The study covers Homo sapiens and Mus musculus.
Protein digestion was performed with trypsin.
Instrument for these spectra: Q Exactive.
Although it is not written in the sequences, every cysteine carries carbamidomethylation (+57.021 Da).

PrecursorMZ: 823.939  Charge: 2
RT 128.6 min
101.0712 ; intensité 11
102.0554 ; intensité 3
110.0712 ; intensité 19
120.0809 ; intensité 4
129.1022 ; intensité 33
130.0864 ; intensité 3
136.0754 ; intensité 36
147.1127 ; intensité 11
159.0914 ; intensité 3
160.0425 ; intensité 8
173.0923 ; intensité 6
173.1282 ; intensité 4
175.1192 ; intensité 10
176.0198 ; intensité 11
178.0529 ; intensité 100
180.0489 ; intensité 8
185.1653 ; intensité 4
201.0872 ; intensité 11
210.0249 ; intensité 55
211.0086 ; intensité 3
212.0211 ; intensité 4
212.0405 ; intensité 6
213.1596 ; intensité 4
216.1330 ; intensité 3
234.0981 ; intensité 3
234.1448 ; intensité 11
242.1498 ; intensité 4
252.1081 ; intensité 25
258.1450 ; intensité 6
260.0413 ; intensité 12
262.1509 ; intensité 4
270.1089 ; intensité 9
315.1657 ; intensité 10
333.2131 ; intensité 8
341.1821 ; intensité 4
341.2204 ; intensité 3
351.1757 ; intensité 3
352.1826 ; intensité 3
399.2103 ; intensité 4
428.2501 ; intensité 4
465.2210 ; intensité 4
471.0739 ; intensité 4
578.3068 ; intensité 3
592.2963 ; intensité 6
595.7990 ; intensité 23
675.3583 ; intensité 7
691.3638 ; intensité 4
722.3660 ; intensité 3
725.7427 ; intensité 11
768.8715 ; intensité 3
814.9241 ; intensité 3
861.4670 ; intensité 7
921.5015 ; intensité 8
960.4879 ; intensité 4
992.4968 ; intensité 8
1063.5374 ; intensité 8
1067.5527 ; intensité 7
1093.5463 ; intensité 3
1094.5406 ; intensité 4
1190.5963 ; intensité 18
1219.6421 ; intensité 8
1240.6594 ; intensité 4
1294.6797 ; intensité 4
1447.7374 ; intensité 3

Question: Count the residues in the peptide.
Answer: 17 residues.

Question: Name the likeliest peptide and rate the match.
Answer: KADIGVAMGIVGSDVSK
Certainty: 99%

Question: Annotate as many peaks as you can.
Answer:
129.1022,y1-H2O
130.0864,y1-NH3
147.1127,y1
216.1330,y2-H2O
234.1448,y2
315.1657,b3
333.2131,y3
428.2501,b4
592.2963,y6
691.3638,y7
861.4670,y9
992.4968,y10
1063.5374,y11
1219.6421,y13
1447.7374,y15

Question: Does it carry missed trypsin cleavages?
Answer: The sequence shows 1: after K1.

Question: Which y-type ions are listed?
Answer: y1, y2, y3, y6, y7, y9, y10, y11, y13 and y15.